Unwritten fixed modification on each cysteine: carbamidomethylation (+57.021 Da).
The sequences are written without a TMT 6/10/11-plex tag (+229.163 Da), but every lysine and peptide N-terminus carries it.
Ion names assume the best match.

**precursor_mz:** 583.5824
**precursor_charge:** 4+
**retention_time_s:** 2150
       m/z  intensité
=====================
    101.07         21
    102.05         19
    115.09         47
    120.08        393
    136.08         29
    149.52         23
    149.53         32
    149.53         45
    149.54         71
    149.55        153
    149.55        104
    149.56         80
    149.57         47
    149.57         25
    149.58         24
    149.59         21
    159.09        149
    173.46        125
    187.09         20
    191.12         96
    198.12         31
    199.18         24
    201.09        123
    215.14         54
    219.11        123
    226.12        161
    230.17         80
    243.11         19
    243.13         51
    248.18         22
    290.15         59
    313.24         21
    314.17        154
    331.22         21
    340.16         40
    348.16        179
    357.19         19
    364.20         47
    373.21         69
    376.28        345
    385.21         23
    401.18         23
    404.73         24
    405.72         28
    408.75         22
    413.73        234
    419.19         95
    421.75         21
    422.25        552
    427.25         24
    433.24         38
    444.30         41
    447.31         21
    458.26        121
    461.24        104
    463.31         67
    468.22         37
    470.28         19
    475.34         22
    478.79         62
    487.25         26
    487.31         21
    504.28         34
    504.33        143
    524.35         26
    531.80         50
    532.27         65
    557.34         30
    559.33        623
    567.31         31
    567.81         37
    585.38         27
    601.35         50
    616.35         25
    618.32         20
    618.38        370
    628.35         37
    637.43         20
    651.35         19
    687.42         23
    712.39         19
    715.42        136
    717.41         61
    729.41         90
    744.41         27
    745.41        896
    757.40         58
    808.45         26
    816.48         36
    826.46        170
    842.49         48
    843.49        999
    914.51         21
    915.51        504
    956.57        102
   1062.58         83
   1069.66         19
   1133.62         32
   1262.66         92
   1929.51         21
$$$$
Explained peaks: 843.49 -> y5; 745.41 -> b4; 559.33 -> b3; 422.25 -> y5^2; 915.51 -> b6; 120.08 -> F immonium; 618.38 -> y3; 376.28 -> y1; 413.73 -> y5-17^2; 348.16 -> int(FAE); 826.46 -> b5-18; 226.12 -> int(PQ); 314.17 -> int(AEI); 159.09 -> W immonium; 504.33 -> y2; 201.09 -> int(AE); 219.11 -> int(AF); 461.24 -> int(FAEI); 956.57 -> y6; 191.12 -> int(AF-28); 419.19 -> int(AFAE); 1262.66 -> b9; 729.41 -> y4-17; 1062.58 -> b7; 230.17 -> tag ion; 478.79 -> y6^2; 717.41 -> a4; 290.15 -> int(AFA); 215.14 -> int(EI-28); 243.13 -> int(EI); 601.35 -> y3-17; 444.30 -> b2; 340.16 -> int(PQN); 468.22 -> int(PQNQ); 1133.62 -> b8; 198.12 -> int(PQ-28); 427.25 -> int(AEII); 401.18 -> int(DWV); 101.07 -> Q immonium; 487.31 -> y2-17; 331.22 -> b1; 243.11 -> int(QN); 470.28 -> y6-17^2; 1069.66 -> y7; 102.05 -> E immonium
Proposed sequence: TIDWVAFAEIIPQNQK (confidence 0.99)
Calculated mass: 2330.3040 Da; Backbone bonds with an ion: 13 of 15; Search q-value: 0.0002; Protein: ATP synthase peripheral stalk subunit d, mitochondrial (ATP5PD, O75947); Residues: 10-25; Protein's organism: Homo sapiens; Neutral mass: 2330.300 Da

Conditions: Sample source (organism): Homo sapiens. Sample conditions: material: sperm from semen; clinical group: normal. The protease here was trypsin. Instrument: Orbitrap Fusion (fragmentation by HCD).